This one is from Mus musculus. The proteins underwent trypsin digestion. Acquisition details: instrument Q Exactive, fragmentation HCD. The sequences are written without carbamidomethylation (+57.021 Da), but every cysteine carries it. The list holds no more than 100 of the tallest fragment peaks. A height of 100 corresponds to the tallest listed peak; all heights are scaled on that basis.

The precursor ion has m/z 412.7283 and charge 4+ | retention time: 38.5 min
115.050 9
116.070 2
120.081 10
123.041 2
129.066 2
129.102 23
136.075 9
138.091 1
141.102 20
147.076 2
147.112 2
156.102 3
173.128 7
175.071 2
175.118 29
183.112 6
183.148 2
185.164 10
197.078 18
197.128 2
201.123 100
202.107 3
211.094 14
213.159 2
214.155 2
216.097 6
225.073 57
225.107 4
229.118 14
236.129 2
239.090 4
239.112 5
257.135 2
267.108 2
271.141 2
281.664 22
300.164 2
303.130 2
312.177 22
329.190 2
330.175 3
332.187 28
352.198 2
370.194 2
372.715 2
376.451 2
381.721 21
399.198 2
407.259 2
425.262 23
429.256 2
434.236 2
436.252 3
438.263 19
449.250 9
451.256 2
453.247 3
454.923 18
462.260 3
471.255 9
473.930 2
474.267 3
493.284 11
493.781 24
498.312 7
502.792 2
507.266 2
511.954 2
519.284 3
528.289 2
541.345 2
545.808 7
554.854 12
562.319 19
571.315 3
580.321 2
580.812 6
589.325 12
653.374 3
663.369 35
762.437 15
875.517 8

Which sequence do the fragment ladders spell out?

At charge 4+, a precursor m/z of 412.7283 gives a neutral mass of 1646.884 Da.

From the C-terminus, the y series, with water plus one proton (19.018) as its origin:
y1 175.118: +156.100 = R
y2 312.177: +137.059 = H
y3 425.262: +113.085 = L/I
y4 562.319: +137.057 = H
y5 663.369: +101.050 = T
y6 762.437: +99.068 = V
y7 875.517: +113.080 = L/I
From the final y ion to the whole peptide (MH+): 772.37 = residues not identified by this step

The b-ion series, read from the N-terminus, with a start of 1.007 (one proton):
b2 229.118: +228.111 = a gap (could be D + L/I, or E + V, or M + P, in either order)
b ion 471.255: +242.137 = a gap (could be E + L/I, or K + N, in either order)

Between the cleavages of b 471.255 and y 875.517, by the precursor mass: 302.13 = residues not identified by this step

Reading, N- to C-terminus: [228.111][242.137][302.13]LVTHLHR (unresolved stretches are given as masses). L stands for leucine or isoleucine, which have the same mass.

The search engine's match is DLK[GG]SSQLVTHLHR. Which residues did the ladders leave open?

Gap 228.111 -> DL (228.111)
Gap 242.137 -> K[GG] (242.138)
Gap 302.13 -> SSQ (302.123)
Whole peptide: calculated 1646.885 Da, measured 1646.884.

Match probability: 0.99
Matched peaks:
201.12  a2
663.37  y5
175.12  y1
332.19  y5^2
493.78  y8-NH3^2
425.26  y3
281.66  y4^2
312.18  y2
381.72  y6^2
438.26  y7^2
562.32  y4
762.44  y6
229.12  b2
589.33  y10^2
493.28  y8-H2O^2
185.16  int LV-CO
471.26  b3
875.52  y7
545.81  y9^2
216.10  int SQ
580.81  y10-NH3^2
239.11  int TH
453.25  b3-H2O
330.18  int K[GG]S
474.27  y11^3 13C
213.16  int LV
473.93  y11^3
352.20  int THL
175.07  int SS
429.26  y7-H2O^2
580.32  y10-H2O^2
147.08  int SS-CO
372.72  y6-H2O^2
303.13  int SSQ
236.13  b3^2